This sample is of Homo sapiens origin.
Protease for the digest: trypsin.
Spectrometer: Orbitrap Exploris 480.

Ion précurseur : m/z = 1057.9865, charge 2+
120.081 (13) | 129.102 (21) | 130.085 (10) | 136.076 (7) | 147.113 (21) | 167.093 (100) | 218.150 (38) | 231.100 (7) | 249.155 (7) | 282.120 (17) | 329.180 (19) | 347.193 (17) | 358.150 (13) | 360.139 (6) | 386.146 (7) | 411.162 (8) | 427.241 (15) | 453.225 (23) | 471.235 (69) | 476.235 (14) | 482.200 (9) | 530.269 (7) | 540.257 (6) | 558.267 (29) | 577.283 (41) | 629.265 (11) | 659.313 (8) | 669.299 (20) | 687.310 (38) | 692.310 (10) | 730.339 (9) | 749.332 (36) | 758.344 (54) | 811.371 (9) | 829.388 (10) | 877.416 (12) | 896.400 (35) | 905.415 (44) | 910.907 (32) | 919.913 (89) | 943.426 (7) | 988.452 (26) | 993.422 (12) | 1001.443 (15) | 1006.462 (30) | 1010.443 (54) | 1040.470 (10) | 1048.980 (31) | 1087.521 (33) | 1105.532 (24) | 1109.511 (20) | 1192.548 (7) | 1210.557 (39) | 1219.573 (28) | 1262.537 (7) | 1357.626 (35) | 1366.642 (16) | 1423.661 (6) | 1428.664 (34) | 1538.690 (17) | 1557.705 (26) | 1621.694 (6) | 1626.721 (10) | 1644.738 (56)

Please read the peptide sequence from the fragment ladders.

The 2+ precursor ion, m/z 1057.9865, has neutral mass 2113.958 Da.

From the C-terminus, the y series, with water plus one proton (19.018) as its origin:
y1 147.113: +128.095 = K
y2 218.150: +71.037 = A
y3 347.193: +129.043 = E
y4 476.235: +129.042 = E
y5 577.283: +101.048 = T
y6 692.310: +115.027 = D
y7 749.332: +57.022 = G
y8 896.400: +147.068 = F
y9 1010.443: +114.043 = N
y10 1109.511: +99.068 = V
y11 1210.557: +101.046 = T
y12 1357.626: +147.069 = F
y13 1428.664: +71.038 = A
y14 1557.705: +129.041 = E
y15 1644.738: +87.033 = S
Beyond the last y ion, up to the whole peptide (MH+): 470.23 = a gap of unknown composition

b ladder from the N-terminus, baseline proton = 1.007:
b ion 471.235: +470.228 = a gap of unknown composition
b ion 558.267: +87.032 = S
b ion 687.310: +129.043 = E
b ion 758.344: +71.034 = A
b ion 905.415: +147.071 = F
b ion 1006.462: +101.047 = T
b ion 1105.532: +99.070 = V
b ion 1219.573: +114.041 = N
b ion 1366.642: +147.069 = F
b ion 1423.661: +57.019 = G
b ion 1538.690: +115.029 = D

Partial sequence: [470.228 Da]SEAFTVNFGDTEEAK.

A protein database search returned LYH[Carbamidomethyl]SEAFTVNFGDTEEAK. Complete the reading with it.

LYH[Carbamidomethyl] weighs 470.228, for the gap of 470.228.
Whole peptide: calculated 2113.959 Da, measured 2113.958.

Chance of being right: 90%
Fragment ions: {"147.11": "y1", "218.15": "y2", "347.19": "y3", "476.24": "y4", "577.28": "y5", "692.31": "y6", "749.33": "y7", "896.40": "y8", "1010.44": "y9", "1109.51": "y10", "1210.56": "y11", "1357.63": "y12", "1428.66": "y13", "1557.71": "y14", "1644.74": "y15", "919.91": "y16(2+)", "1001.44": "y17(2+)", "471.24": "b3", "558.27": "b4", "687.31": "b5", "758.34": "b6", "905.42": "b7", "1006.46": "b8", "1105.53": "b9", "1219.57": "b10", "1366.64": "b11", "1423.66": "b12", "1538.69": "b13", "129.10": "y1-H2O", "130.09": "y1-NH3", "329.18": "y3-H2O", "993.42": "y9-NH3", "1192.55": "y11-H2O", "1626.72": "y15-H2O", "910.91": "y16-H2O(2+)", "453.23": "b3-H2O", "540.26": "b4-H2O", "669.30": "b5-H2O", "988.45": "b8-H2O", "1087.52": "b9-H2O", "811.37": "b14-H2O(2+)", "530.27": "a4", "659.31": "a5", "877.42": "a7", "1048.98": "p-H2O(2+)", "282.12": "int H[Carbamidomethyl]S", "358.15": "int YH[Carbamidomethyl]", "360.14": "int TEE", "411.16": "int H[Carbamidomethyl]SE", "482.20": "int H[Carbamidomethyl]SEA", "120.08": "immonium F", "136.08": "immonium Y"}